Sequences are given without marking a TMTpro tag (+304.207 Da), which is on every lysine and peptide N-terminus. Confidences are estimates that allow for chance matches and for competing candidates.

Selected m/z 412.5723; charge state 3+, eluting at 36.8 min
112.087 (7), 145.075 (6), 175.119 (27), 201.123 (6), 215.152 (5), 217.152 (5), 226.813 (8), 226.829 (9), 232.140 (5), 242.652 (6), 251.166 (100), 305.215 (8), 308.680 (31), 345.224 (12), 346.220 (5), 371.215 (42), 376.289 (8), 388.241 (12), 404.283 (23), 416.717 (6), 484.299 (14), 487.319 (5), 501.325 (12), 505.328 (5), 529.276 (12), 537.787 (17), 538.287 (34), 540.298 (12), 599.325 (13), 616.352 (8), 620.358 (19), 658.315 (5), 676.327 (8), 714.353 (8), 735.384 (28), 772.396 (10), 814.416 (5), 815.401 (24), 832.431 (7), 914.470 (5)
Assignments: 175.12 is y1, 388.24 is y3, 501.33 is y4, 251.17 is y4(2+), 616.35 is y5, 308.68 is y5(2+), 832.43 is y7, 416.72 is y7(2+), 404.28 is b1, 505.33 is b2, 620.36 is b3, 735.38 is b4, 371.22 is y3-17, 484.30 is y4-17, 242.65 is y4-17(2+), 599.33 is y5-17, 714.35 is y6-17, 814.42 is y7-18, 815.40 is y7-17, 487.32 is b2-18, 376.29 is a1, 112.09 is immonium R-17, 305.22 is whole tag
Sequences that fit:
* VTDDIGRR - 0.99
Modifications: only the fixed ones
Formula: C45[13C]7H91N15[15N]2O17
Calculated monoisotopic mass: 1234.6954 Da
Precursor error: -0.3 ppm
Matched intensity: 72%
Backbone bonds with an ion: 6 of 7
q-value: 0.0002
Measured neutral mass: 1234.695 Da
Residues whose order the peaks leave open: G6-R7

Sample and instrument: Proteins were subjected to digestion with trypsin. Spectrometer: Orbitrap Fusion Lumos.